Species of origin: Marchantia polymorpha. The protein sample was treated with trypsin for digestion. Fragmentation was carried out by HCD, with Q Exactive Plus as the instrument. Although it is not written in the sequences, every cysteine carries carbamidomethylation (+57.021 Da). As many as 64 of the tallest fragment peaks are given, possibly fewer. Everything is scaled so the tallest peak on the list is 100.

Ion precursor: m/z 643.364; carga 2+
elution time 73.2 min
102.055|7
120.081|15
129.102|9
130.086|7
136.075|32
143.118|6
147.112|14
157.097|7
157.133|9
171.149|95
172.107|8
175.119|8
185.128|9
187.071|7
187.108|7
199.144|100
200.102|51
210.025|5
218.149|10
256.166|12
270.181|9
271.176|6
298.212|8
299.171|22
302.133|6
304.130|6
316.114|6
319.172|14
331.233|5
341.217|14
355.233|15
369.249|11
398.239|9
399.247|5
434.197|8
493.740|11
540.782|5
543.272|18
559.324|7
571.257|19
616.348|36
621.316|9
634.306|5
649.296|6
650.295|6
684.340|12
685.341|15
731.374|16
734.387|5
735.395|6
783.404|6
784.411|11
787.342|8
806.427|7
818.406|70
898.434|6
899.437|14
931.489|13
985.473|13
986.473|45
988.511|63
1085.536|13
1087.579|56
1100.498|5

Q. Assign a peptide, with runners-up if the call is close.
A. VVVGISDGPMLAK [99%]

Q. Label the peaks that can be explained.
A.
y1-H2O 129.10
y1-NH3 130.09
y1 147.11
VG internal 157.10
LA-CO internal 157.13
a2 171.15
LA internal 185.13
b2 199.14
y2 218.15
VVG internal 256.17
VGI internal 270.18
b3 298.21
y3 331.23
b4 355.23
VVGI internal 369.25
y5 559.32
y6 616.35
y7 731.37
y8 818.41
y9 931.49
y10 988.51
y11 1087.58

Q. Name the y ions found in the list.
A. y1, y2, y3, y5, y6, y7, y8, y9, y10 and y11.

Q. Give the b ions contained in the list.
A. b2, b3 and b4.

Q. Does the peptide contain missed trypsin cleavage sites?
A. None present.